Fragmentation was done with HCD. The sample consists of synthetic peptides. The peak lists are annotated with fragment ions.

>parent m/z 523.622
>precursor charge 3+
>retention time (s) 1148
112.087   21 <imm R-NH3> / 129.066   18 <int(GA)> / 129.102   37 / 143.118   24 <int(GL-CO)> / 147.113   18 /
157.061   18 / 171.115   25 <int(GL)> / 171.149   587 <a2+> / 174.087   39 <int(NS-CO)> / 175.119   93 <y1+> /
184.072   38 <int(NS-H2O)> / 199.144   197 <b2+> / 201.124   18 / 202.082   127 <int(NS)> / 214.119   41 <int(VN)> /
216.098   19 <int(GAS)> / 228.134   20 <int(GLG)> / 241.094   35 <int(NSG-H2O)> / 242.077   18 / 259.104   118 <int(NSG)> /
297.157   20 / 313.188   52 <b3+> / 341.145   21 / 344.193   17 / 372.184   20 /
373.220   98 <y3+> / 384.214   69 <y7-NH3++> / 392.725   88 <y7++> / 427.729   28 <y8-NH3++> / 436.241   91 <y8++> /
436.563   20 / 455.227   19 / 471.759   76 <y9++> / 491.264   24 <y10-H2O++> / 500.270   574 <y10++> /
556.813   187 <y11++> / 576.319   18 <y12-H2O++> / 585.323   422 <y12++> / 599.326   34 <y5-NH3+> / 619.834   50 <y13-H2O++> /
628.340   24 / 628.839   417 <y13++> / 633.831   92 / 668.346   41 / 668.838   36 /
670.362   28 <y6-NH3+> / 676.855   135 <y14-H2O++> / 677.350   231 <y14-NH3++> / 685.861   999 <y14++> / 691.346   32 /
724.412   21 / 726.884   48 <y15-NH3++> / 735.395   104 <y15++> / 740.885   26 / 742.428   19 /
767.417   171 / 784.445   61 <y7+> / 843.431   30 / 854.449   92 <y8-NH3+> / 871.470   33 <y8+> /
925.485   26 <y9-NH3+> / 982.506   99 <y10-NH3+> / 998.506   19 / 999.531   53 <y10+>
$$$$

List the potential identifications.
  VVNSGLGASPASRPTR (prob. 99%)

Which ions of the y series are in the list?
y1, y3, y7, y8, y9, y10, y11, y12, y13, y14 and y15.

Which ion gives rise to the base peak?
That peak, m/z 685.861, is y14++: the last 14 residues (NSGLGASPASRPTR), charge 2+.

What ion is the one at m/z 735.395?
The m/z 735.395 peak is y15++, meaning the last 15 residues (VNSGLGASPASRPTR), charge 2+.

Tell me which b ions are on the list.
b2 and b3.